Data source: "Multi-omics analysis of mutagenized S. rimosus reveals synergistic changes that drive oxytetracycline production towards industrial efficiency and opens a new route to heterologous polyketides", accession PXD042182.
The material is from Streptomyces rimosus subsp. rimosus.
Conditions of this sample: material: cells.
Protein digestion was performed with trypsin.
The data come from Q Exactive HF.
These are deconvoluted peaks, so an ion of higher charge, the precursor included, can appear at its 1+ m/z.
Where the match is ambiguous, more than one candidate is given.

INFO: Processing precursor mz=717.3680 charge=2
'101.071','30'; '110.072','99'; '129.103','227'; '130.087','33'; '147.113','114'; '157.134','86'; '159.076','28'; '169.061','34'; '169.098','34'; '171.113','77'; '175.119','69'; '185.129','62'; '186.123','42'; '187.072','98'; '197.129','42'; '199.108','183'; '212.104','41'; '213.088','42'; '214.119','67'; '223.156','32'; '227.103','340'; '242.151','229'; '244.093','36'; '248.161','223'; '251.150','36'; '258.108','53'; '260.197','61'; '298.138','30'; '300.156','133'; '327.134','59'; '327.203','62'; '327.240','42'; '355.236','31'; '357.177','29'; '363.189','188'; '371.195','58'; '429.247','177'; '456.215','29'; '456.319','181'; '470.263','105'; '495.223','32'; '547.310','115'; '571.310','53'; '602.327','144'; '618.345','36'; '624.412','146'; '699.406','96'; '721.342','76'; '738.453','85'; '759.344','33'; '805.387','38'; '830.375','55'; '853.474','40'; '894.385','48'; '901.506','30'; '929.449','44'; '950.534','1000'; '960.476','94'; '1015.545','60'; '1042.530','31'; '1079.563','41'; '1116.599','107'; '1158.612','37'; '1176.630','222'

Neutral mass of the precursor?
That works out to 1432.721 Da: (m/z − 1.00728) × 2.

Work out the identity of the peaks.
950.534 y9+
129.103 y1-H2O+
1176.630 y11+
456.319 y4+
624.412 y6+
147.113 y1+
187.072 b2+
738.453 y7+
260.197 y2+
327.134 int(PDN)
258.108 b3+
853.474 y8+
1158.612 y11-H2O+
169.061 b2-H2O+
130.087 y1-NH3+
495.223 int(PDNPA)
298.138 int(APE)
159.076 a2+

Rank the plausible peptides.
EGAPEPDNPAPVLK (very high)

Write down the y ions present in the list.
y1, y2, y4, y6, y7, y8, y9 and y11.

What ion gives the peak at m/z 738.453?
mz=738.453; ion=y7+; description=the last 7 residues (NPAPVLK), charge 1+